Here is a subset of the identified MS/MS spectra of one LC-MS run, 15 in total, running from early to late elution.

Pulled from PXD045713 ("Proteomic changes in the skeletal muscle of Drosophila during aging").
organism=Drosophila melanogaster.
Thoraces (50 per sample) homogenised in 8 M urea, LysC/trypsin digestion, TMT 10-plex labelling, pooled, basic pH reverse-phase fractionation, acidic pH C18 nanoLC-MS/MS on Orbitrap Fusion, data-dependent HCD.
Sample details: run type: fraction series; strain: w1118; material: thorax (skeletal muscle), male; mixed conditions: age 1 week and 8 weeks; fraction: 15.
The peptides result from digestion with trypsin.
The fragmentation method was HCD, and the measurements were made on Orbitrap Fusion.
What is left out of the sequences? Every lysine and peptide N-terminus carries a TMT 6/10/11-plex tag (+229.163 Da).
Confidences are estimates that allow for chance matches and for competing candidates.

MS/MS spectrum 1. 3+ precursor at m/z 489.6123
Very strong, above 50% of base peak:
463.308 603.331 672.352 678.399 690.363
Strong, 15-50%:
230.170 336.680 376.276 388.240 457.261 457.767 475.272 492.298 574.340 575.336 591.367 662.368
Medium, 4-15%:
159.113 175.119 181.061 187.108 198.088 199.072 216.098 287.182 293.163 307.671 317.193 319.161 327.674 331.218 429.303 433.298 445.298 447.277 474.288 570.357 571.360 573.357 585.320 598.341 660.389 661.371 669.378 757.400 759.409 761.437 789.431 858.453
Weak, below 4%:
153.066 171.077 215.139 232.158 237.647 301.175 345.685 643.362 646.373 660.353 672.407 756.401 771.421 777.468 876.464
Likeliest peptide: TGSQSVSQSK [almost certain]
Molecular formula: C55[13C]8H109N15[15N]2O22 | Bond coverage: 9 of 9 | Protein match: PDZ and LIM domain protein Zasp (Zasp52, A1ZA47) | Species: Drosophila melanogaster
Fragment ions: {"159.113": "internal-SV-CO", "187.108": "internal-SV", "198.088": "internal-SQ-H2O", "216.098": "internal-SQ", "230.170": "whole tag", "232.158": "y2²⁺", "287.182": "y3-H2O²⁺", "331.218": "b1", "376.276": "y1", "388.240": "b2", "445.298": "y2-H2O", "447.277": "a3", "457.261": "b3-H2O", "463.308": "y2", "475.272": "b3", "573.357": "y3-H2O", "574.340": "y3-NH3", "575.336": "a4", "585.320": "b4-H2O", "591.367": "y3", "603.331": "b4", "660.389": "y4-H2O", "661.371": "y4-NH3", "662.368": "a5", "672.352": "b5-H2O", "678.399": "y4", "690.363": "b5", "761.437": "a6", "771.421": "b6-H2O", "777.468": "y5", "789.431": "b6", "858.453": "b7-H2O", "876.464": "b7"}

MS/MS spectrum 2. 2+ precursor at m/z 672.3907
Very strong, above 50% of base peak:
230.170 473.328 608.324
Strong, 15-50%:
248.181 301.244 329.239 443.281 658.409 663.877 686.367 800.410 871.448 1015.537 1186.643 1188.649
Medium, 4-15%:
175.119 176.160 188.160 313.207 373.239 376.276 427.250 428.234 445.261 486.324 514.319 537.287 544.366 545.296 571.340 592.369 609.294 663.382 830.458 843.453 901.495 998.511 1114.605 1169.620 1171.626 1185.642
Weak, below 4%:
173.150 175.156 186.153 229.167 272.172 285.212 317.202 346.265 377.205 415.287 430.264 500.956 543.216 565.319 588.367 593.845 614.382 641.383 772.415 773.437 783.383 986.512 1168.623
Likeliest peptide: VNAGDNAPK [almost certain]
Molecular formula: C52[13C]8H100N14[15N]2O18 | Bond coverage: 8 of 8 | Protein match: Bent, isoform F (bt, D1YSG0) | Species: Drosophila melanogaster
Fragment ions: {"230.170": "whole tag", "301.244": "a1", "329.239": "b1", "376.276": "y1", "415.287": "a2", "443.281": "b2", "473.328": "y2", "486.324": "a3", "514.319": "b3", "544.366": "y3", "571.340": "b4", "641.383": "y4-NH3", "658.409": "y4", "663.382": "precursor-H2O²⁺", "663.877": "precursor-NH3²⁺", "686.367": "b5", "772.415": "a6", "773.437": "y5", "783.383": "b6-NH3", "800.410": "b6", "830.458": "y6", "843.453": "a7", "871.448": "b7", "901.495": "y7", "998.511": "y8-NH3", "1015.537": "y8"}

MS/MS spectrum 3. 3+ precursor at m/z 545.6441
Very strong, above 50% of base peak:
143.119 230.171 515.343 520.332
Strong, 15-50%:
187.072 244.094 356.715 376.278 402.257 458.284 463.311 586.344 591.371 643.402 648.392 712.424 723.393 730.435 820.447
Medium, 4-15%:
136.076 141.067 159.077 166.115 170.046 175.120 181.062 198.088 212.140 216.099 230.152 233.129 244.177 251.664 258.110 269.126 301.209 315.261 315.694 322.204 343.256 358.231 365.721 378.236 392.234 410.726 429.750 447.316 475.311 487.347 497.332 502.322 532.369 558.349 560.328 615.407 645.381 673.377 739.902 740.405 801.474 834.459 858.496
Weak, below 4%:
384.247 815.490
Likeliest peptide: ATIQSAGEGAGSK [almost certain]
Molecular formula: C63[13C]8H121N17[15N]2O24 | Bond coverage: 12 of 12 | Protein match: Muscle-specific protein 300 kDa (Msp300, M9MRD1) | Species: Drosophila melanogaster
Fragment ions: {"141.067": "internal-SA-H2O", "159.077": "internal-SA", "187.072": "internal-GE", "198.088": "internal-QS-H2O", "216.099": "internal-QS", "230.171": "whole tag", "244.094": "internal-GEG", "251.664": "y3-H2O²⁺", "258.110": "internal-AGE", "301.209": "b1", "315.694": "y5-H2O²⁺", "376.278": "y1", "384.247": "b2-H2O", "402.257": "b2", "463.311": "y2", "487.347": "a3", "497.332": "b3-H2O", "502.322": "y3-H2O", "515.343": "b3", "520.332": "y3", "591.371": "y4", "615.407": "a4", "643.402": "b4", "648.392": "y5", "712.424": "b5-H2O", "730.435": "b5", "801.474": "b6", "834.459": "y7", "858.496": "b7"}

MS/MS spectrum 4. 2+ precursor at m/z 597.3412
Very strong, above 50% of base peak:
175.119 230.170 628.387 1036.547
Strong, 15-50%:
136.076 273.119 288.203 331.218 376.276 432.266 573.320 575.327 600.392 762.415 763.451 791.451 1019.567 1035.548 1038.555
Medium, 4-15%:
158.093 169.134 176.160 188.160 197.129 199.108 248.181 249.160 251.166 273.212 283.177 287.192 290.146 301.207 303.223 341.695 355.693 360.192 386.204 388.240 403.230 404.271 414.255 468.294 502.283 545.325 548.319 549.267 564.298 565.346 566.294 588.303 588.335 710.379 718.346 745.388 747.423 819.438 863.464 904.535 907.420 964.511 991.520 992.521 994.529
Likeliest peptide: TTPVYLDR [almost certain]
Molecular formula: C51[13C]4H89N12[15N]O16 | Bond coverage: 6 of 7
Fragment ions: {"136.076": "imm(Y)", "158.093": "y1-NH3", "169.134": "internal-PV-CO", "175.119": "y1", "197.129": "internal-PV", "199.108": "internal-TP", "230.170": "whole tag", "273.119": "y2-NH3", "290.146": "y2", "303.223": "a1", "331.218": "b1", "360.192": "internal-PVY", "386.204": "y3-NH3", "403.230": "y3", "404.271": "a2", "414.255": "b2-H2O", "432.266": "b2", "549.267": "y4-NH3", "566.294": "y4", "588.303": "internal-PVYLD", "588.335": "precursor-H2O²⁺", "600.392": "a4", "628.387": "b4", "745.388": "y6-NH3", "762.415": "y6", "763.451": "a5", "791.451": "b5", "863.464": "y7", "904.535": "b6", "1019.567": "b7"}

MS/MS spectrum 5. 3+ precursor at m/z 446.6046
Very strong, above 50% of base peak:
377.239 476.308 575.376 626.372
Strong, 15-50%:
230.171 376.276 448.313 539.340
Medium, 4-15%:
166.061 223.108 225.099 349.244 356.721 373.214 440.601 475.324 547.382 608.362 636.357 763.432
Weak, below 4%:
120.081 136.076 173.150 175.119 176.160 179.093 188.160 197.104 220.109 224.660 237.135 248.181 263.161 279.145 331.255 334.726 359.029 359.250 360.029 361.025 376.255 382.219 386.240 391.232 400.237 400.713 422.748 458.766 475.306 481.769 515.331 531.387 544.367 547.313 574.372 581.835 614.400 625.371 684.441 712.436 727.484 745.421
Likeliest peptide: FVVHSYK [almost certain]
Molecular formula: C59[13C]8H102N12[15N]2O14 | Bond coverage: 6 of 6 | Protein match: Protein kinase C (Pkc98E, P13678) | Species: Drosophila melanogaster
Fragment ions: {"120.081": "imm(F)", "136.076": "imm(Y)", "197.104": "internal-HS-CO", "225.099": "internal-HS", "230.171": "whole tag", "237.135": "internal-VH", "349.244": "a1", "356.721": "b4²⁺", "359.250": "y1-NH3", "373.214": "y4-H2O²⁺", "376.276": "y1", "377.239": "b1", "382.219": "y4²⁺", "391.232": "b5-H2O²⁺", "400.237": "b5²⁺", "422.748": "y5-H2O²⁺", "440.601": "precursor-H2O³⁺", "448.313": "a2", "476.308": "b2", "481.769": "b6²⁺", "539.340": "y2", "547.382": "a3", "575.376": "b3", "608.362": "y3-H2O", "626.372": "y3", "684.441": "a4", "712.436": "b4", "745.421": "y4-H2O", "763.432": "y4"}

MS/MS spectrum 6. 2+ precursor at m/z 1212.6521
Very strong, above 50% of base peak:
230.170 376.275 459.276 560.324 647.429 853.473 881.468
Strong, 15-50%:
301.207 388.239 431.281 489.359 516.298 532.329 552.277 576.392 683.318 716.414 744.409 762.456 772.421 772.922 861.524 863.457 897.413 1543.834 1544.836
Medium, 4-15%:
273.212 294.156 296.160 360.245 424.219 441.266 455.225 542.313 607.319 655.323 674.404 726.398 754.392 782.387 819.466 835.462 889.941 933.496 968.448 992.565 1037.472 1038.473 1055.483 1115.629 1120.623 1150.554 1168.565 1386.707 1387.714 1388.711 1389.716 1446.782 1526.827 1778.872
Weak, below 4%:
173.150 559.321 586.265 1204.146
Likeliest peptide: ASATPSHPPTQQMVDASIK [almost certain]
Molecular formula: C99[13C]8H176N26[15N]2O33S | Bond coverage: 15 of 18
Fragment ions: {"230.170": "whole tag", "273.212": "a1", "296.160": "internal-PPT", "301.207": "b1", "360.245": "a2", "376.275": "y1", "388.239": "b2", "424.219": "internal-PPTQ", "431.281": "a3", "441.266": "b3-H2O", "455.225": "internal-PTQQ", "459.276": "b3", "489.359": "y2", "532.329": "a4", "542.313": "b4-H2O", "552.277": "internal-PPTQQ", "560.324": "b4", "576.392": "y3", "586.265": "internal-PTQQM", "647.429": "y4", "683.318": "internal-PPTQQM", "716.414": "a6", "726.398": "b6-H2O", "744.409": "b6", "762.456": "y5", "772.421": "y12²⁺", "772.922": "y12²⁺ isotope", "782.387": "b13²⁺", "853.473": "a7", "861.524": "y6", "863.457": "b7-H2O", "881.468": "b7", "992.565": "y7", "1120.623": "y8", "1204.146": "precursor-NH3²⁺", "1446.782": "y11", "1543.834": "y12", "1544.836": "y12 isotope"}

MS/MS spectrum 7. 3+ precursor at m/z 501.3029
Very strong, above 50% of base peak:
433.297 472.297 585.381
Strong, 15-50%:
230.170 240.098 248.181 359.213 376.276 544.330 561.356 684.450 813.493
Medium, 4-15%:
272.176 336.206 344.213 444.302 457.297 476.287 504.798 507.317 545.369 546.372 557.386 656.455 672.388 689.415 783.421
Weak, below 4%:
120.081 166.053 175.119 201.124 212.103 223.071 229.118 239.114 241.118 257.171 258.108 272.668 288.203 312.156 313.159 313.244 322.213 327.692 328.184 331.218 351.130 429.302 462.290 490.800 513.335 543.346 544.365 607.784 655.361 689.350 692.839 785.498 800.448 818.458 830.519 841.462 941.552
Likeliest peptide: ELLVEQQGK [almost certain]
Molecular formula: C61[13C]8H118N14[15N]2O20 | Bond coverage: 8 of 8 | Protein match: GH11143p (Dci, Q8MR61) | Species: Drosophila melanogaster
Fragment ions: {"201.124": "internal-VE-CO", "229.118": "internal-VE", "230.170": "whole tag", "240.098": "internal-EQ-H2O", "258.108": "internal-EQ", "272.668": "y3-NH3²⁺", "331.218": "a1", "359.213": "b1", "376.276": "y1", "433.297": "y2", "444.302": "a2", "472.297": "b2", "543.346": "y3-H2O", "544.330": "y3-NH3", "557.386": "a3", "561.356": "y3", "585.381": "b3", "656.455": "a4", "672.388": "y4-NH3", "684.450": "b4", "689.415": "y4", "785.498": "a5", "800.448": "y5-H2O", "813.493": "b5", "818.458": "y5", "941.552": "b6"}

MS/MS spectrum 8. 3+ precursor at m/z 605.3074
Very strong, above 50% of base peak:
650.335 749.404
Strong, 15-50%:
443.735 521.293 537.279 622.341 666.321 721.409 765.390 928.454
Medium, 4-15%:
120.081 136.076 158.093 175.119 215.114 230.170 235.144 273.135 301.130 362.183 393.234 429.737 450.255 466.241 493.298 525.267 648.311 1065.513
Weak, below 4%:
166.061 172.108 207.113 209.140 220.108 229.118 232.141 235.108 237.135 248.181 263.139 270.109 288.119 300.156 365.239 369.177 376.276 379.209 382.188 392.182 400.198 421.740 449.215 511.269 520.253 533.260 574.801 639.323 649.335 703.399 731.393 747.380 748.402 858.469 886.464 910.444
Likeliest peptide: YGAEVHYVEASFGR [almost certain]
Molecular formula: C80[13C]4H121N20[15N]O24 | Bond coverage: 13 of 13
Fragment ions: {"120.081": "imm(F)", "136.076": "imm(Y)", "158.093": "y1-NH3", "175.119": "y1", "207.113": "internal-SF-CO", "209.140": "internal-VH-CO", "215.114": "y2-NH3", "229.118": "internal-EV", "230.170": "whole tag", "232.141": "y2", "235.108": "internal-SF", "235.144": "internal-YV-CO", "237.135": "internal-VH", "263.139": "internal-YV", "270.109": "internal-EAS-H2O", "273.135": "internal-HY-CO", "288.119": "internal-EAS", "300.156": "internal-AEV", "301.130": "internal-HY", "362.183": "y3-NH3", "365.239": "a1", "379.209": "y3", "392.182": "internal-YVE", "393.234": "b1", "400.198": "internal-VHY", "443.735": "b6²⁺", "449.215": "y4-NH3", "450.255": "b2", "466.241": "y4", "493.298": "a3", "520.253": "y5-NH3", "521.293": "b3", "525.267": "b7²⁺", "533.260": "y9²⁺", "537.279": "y5", "574.801": "b8²⁺", "622.341": "a4", "639.323": "b9²⁺", "648.311": "y6-H2O", "650.335": "b4", "666.321": "y6", "721.409": "a5", "731.393": "b5-H2O", "747.380": "y7-H2O", "749.404": "b5", "765.390": "y7", "858.469": "a6", "886.464": "b6", "910.444": "y8-H2O", "928.454": "y8", "1065.513": "y9"}

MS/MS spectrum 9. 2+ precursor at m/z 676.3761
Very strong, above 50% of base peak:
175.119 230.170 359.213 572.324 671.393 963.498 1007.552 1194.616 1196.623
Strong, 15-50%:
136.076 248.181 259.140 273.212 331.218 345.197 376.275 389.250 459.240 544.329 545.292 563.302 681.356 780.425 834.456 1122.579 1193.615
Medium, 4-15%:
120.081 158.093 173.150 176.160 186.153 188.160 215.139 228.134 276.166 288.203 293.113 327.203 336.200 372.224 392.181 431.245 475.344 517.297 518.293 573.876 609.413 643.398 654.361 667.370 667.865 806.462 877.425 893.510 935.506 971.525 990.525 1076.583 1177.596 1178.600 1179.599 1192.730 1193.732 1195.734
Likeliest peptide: DNIVYELTR [almost certain]
Molecular formula: C57[13C]4H99N14[15N]O19 | Bond coverage: 8 of 8 | Protein match: Uncharacterized protein, isoform B (Dmel\CG7737, A0A0B4LET0) | Species: Drosophila melanogaster
Fragment ions: {"136.076": "imm(Y)", "158.093": "y1-NH3", "175.119": "y1", "215.139": "internal-LT", "228.134": "internal-NI", "230.170": "whole tag", "259.140": "y2-NH3", "276.166": "y2", "293.113": "internal-YE", "327.203": "internal-NIV", "345.197": "b1", "372.224": "y3-NH3", "389.250": "y3", "392.181": "internal-VYE", "431.245": "a2", "459.240": "b2", "518.293": "y4", "544.329": "a3", "572.324": "b3", "643.398": "a4", "654.361": "b4-NH3", "667.370": "precursor-H2O²⁺", "667.865": "precursor-NH3²⁺", "671.393": "b4", "681.356": "y5", "780.425": "y6", "806.462": "a5", "834.456": "b5", "893.510": "y7", "935.506": "a6", "963.498": "b6", "990.525": "y8-NH3", "1007.552": "y8", "1076.583": "b7"}

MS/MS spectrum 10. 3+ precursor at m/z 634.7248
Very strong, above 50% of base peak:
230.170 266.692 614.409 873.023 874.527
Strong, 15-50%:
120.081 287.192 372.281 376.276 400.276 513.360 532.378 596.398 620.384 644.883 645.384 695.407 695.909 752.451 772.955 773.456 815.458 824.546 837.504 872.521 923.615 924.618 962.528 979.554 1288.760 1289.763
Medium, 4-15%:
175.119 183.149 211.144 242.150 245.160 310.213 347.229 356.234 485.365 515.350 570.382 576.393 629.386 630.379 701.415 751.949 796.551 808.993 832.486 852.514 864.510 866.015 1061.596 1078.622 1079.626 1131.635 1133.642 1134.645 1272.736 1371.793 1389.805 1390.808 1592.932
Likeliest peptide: GLITPIVFNADRK [almost certain]
Molecular formula: C82[13C]8H150N20[15N]2O22 | Bond coverage: 9 of 12
Fragment ions: {"120.081": "imm(F)", "183.149": "internal-PI-CO", "211.144": "internal-PI", "230.170": "whole tag", "266.692": "y2²⁺", "287.192": "b1", "310.213": "internal-PIV", "372.281": "a2", "376.276": "y1", "400.276": "b2", "485.365": "a3", "513.360": "b3", "515.350": "y2-NH3", "532.378": "y2", "596.398": "b4-H2O", "614.409": "b4", "630.379": "y3-NH3", "644.883": "y9²⁺", "645.384": "y9²⁺ isotope", "695.407": "y10²⁺", "695.909": "y10²⁺ isotope", "701.415": "y4-NH3", "751.949": "y11²⁺", "752.451": "y11²⁺ isotope", "796.551": "a6", "815.458": "y5-NH3", "824.546": "b6", "832.486": "y5", "923.615": "b7", "924.618": "b7 isotope", "962.528": "y6-NH3", "979.554": "y6", "1061.596": "y7-NH3", "1078.622": "y7", "1079.626": "y7 isotope", "1288.760": "y9", "1289.763": "y9 isotope", "1371.793": "y10-H2O", "1389.805": "y10", "1390.808": "y10 isotope"}

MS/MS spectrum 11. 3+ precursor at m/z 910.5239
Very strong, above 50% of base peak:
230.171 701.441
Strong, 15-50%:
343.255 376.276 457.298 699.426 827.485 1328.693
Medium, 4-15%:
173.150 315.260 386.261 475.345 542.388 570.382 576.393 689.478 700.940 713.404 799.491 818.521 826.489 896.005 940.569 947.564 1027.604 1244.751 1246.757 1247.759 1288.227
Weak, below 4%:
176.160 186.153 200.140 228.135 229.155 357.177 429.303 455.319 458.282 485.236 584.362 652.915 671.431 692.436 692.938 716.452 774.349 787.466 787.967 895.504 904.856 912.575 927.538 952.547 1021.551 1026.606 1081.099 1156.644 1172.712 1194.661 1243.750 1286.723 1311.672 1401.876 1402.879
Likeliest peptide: INIEQISEGDPKEELTVK [almost certain]
Molecular formula: C112[13C]12H208N25[15N]3O39 | Bond coverage: 16 of 17
Fragment ions: {"200.140": "internal-NI-CO", "228.135": "internal-NI", "230.171": "whole tag", "315.260": "a1", "343.255": "b1", "357.177": "internal-NIE", "376.276": "y1", "429.303": "a2", "455.319": "internal-PK", "457.298": "b2", "475.345": "y2", "485.236": "internal-NIEQ", "542.388": "a3", "570.382": "b3", "576.393": "y3", "584.362": "internal-PKE", "652.915": "y7²⁺", "671.431": "a4", "689.478": "y4", "692.436": "y8-H2O²⁺", "692.938": "y8-H2O²⁺ isotope", "699.426": "b4", "701.441": "y8²⁺", "713.404": "internal-PKEE", "787.466": "y10²⁺", "787.967": "y10²⁺ isotope", "799.491": "a5", "818.521": "y5", "826.489": "internal-PKEEL", "827.485": "b5", "895.504": "y12²⁺", "896.005": "y12²⁺ isotope", "904.856": "precursor-NH3³⁺", "912.575": "a6", "927.538": "internal-PKEELT", "940.569": "b6", "947.564": "y6", "1027.604": "b7", "1156.644": "b8", "1311.672": "b10-NH3", "1328.693": "b10", "1401.876": "y8", "1402.879": "y8 isotope"}

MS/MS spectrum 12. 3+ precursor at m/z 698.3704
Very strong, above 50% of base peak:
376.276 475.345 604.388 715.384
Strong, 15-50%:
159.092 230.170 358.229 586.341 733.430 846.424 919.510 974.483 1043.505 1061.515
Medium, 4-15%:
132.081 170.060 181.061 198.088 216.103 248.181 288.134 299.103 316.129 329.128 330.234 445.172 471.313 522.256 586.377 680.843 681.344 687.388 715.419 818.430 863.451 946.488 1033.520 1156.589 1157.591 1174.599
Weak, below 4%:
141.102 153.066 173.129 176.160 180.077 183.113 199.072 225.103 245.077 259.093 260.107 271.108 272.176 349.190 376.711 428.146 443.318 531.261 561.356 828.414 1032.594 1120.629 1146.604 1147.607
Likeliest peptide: QLDEMQSIWEEVK [almost certain]
Molecular formula: C87[13C]8H151N19[15N]2O29S | Bond coverage: 12 of 12 | Protein match: Short stop, isoform H (shot, A1Z9J3) | Species: Drosophila melanogaster
Fragment ions: {"159.092": "imm(W)", "230.170": "whole tag", "245.077": "internal-DE", "259.093": "internal-EE", "260.107": "internal-MQ", "288.134": "internal-WE-CO", "316.129": "internal-WE", "330.234": "a1", "358.229": "b1", "376.276": "y1", "443.318": "a2", "445.172": "internal-WEE", "471.313": "b2", "475.345": "y2", "586.341": "b3", "586.377": "y3-H2O", "604.388": "y3", "687.388": "a4", "715.384": "b4", "715.419": "y4-H2O", "733.430": "y4", "818.430": "a5", "828.414": "b5-H2O", "846.424": "b5", "919.510": "y5", "946.488": "a6", "974.483": "b6", "1032.594": "y6", "1033.520": "a7", "1043.505": "b7-H2O", "1061.515": "b7", "1146.604": "a8", "1147.607": "a8 isotope", "1156.589": "b8-H2O", "1157.591": "b8-H2O isotope", "1174.599": "b8"}

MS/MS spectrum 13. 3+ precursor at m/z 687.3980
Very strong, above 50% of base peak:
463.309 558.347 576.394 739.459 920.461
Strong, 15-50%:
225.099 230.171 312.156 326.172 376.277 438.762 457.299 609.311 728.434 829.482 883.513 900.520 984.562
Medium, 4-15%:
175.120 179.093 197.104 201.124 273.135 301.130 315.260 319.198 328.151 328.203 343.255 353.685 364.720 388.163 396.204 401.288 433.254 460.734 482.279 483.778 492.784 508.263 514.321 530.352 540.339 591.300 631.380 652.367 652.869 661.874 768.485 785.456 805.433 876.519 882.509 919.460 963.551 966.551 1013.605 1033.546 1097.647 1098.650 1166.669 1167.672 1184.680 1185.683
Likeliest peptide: LNTPLDTLSHYLSK [almost certain]
Molecular formula: C88[13C]8H156N20[15N]2O27 | Bond coverage: 12 of 13
Fragment ions: {"197.104": "internal-SH-CO", "201.124": "internal-LS", "225.099": "internal-SH", "230.171": "whole tag", "273.135": "internal-HY-CO", "301.130": "internal-HY", "315.260": "a1", "326.172": "internal-PLD", "343.255": "b1", "376.277": "y1", "388.163": "internal-SHY", "438.762": "y5²⁺", "457.299": "b2", "463.309": "y2", "482.279": "y6²⁺", "530.352": "a3", "540.339": "b3-H2O", "558.347": "b3", "576.394": "y3", "652.367": "b10-H2O²⁺", "652.869": "b10-H2O²⁺ isotope", "739.459": "y4", "768.485": "b5", "876.519": "y5", "883.513": "b6", "963.551": "y6", "966.551": "b7-H2O", "984.562": "b7", "1097.647": "b8", "1098.650": "b8 isotope", "1166.669": "b9-H2O", "1167.672": "b9-H2O isotope", "1184.680": "b9", "1185.683": "b9 isotope"}

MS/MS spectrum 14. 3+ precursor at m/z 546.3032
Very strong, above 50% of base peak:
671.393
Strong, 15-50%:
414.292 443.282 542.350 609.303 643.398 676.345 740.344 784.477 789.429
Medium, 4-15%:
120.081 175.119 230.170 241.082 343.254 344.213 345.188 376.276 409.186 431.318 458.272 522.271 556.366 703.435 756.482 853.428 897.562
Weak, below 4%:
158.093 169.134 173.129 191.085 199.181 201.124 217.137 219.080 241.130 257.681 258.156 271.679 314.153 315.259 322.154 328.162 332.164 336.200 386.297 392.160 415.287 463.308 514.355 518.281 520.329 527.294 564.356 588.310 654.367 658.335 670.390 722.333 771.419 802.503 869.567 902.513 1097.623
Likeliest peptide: LAQELLMSLSM(+15.99)R [almost certain]
Molecular formula: C67[13C]4H126N17[15N]O21S2 | Bond coverage: 11 of 11 | Protein match: Delta-1-pyrroline-5-carboxylate synthase (P5CS, Q9VNW6) | Species: Drosophila melanogaster
Fragment ions: {"158.093": "y1-NH3", "173.129": "internal-SL-CO", "175.119": "y1", "191.085": "internal-MS-CO", "201.124": "internal-SL", "219.080": "internal-MS", "230.170": "whole tag", "258.156": "y2-CH4SO", "314.153": "internal-LMS-H2O", "315.259": "a1", "322.154": "y2", "332.164": "internal-LMS", "343.254": "b1", "345.188": "y3-CH4SO", "386.297": "a2", "392.160": "y3-NH3", "409.186": "y3", "414.292": "b2", "458.272": "y4-CH4SO", "514.355": "a3", "522.271": "y4", "542.350": "b3", "609.303": "y5", "643.398": "a4", "654.367": "b4-NH3", "671.393": "b4", "676.345": "y6-CH4SO", "722.333": "y6-H2O", "740.344": "y6", "756.482": "a5", "784.477": "b5", "789.429": "y7-CH4SO", "853.428": "y7", "869.567": "a6", "897.562": "b6", "902.513": "y8-CH4SO", "1097.623": "b8-H2O"}

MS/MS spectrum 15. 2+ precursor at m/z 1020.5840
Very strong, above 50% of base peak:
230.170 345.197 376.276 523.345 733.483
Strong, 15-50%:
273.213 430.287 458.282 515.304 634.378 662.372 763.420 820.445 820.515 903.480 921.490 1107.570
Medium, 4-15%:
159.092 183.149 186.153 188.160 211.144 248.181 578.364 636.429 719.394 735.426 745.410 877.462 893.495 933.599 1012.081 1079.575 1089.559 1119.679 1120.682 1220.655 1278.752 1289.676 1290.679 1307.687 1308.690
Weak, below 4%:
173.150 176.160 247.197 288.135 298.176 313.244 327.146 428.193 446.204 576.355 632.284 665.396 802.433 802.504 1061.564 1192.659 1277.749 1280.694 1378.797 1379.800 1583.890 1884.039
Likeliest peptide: DIGFTGTWLSPIFK [almost certain]
Molecular formula: C93[13C]8H152N18[15N]2O24 | Bond coverage: 13 of 13 | Protein match: Maltase A1 (Mal-A1, P07190) | Species: Drosophila melanogaster
Fragment ions: {"159.092": "imm(W)", "183.149": "internal-PI-CO", "211.144": "internal-PI", "230.170": "whole tag", "288.135": "internal-TW", "298.176": "internal-LSP", "345.197": "b1", "376.276": "y1", "430.287": "a2", "446.204": "internal-TGTW", "458.282": "b2", "515.304": "b3", "523.345": "y2", "634.378": "a4", "636.429": "y3", "662.372": "b4", "733.483": "y4", "735.426": "a5", "745.410": "b5-H2O", "763.420": "b5", "802.433": "b6-H2O", "802.504": "y5-H2O", "820.445": "b6", "820.515": "y5", "893.495": "a7", "903.480": "b7-H2O", "921.490": "b7", "933.599": "y6", "1079.575": "a8", "1089.559": "b8-H2O", "1107.570": "b8", "1119.679": "y7", "1120.682": "y7 isotope", "1192.659": "a9", "1220.655": "b9", "1277.749": "y9", "1278.752": "y9 isotope", "1289.676": "b10-H2O", "1290.679": "b10-H2O isotope", "1307.687": "b10", "1308.690": "b10 isotope", "1378.797": "y10", "1379.800": "y10 isotope"}